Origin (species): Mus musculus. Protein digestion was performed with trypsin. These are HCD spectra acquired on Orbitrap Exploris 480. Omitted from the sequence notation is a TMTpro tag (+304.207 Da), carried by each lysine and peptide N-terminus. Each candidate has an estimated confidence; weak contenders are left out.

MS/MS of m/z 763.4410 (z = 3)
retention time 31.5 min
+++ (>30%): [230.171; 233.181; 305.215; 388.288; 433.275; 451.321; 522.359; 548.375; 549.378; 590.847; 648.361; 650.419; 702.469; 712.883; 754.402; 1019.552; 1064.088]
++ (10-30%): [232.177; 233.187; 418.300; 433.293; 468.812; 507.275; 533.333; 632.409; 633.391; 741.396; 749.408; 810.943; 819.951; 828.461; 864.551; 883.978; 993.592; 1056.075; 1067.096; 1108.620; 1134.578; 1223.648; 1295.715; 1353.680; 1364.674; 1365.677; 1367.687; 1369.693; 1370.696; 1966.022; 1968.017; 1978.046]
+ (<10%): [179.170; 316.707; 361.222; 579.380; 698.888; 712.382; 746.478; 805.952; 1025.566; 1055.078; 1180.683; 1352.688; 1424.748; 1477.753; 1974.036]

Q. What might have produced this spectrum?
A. QKAEDDETLQAK
Confidence in the match: 99%

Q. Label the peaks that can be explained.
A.
* 305.22 = intact tag
* 433.28 = b1
* 433.29 = b2²⁺
* 451.32 = y1
* 468.81 = b3²⁺
* 522.36 = y2
* 533.33 = b4²⁺
* 590.85 = b5²⁺
* 632.41 = y3-H2O
* 633.39 = y3-NH3
* 648.36 = b6²⁺
* 650.42 = y3
* 712.88 = b7²⁺
* 746.48 = y4-NH3
* 754.40 = b8-H2O²⁺
* 810.94 = b9-H2O²⁺
* 819.95 = b9²⁺
* 864.55 = y5
* 883.98 = b10²⁺
* 993.59 = y6
* 1108.62 = y7
* 1180.68 = b5
* 1223.65 = y8
* 1295.72 = b6
* 1352.69 = y9
* 1424.75 = b7

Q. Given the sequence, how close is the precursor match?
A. The mass error is +7.4 ppm, as the calculated m/z is 763.4353.

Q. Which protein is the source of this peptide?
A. Treacle protein (Tcof1, O08784), residues 63 to 74.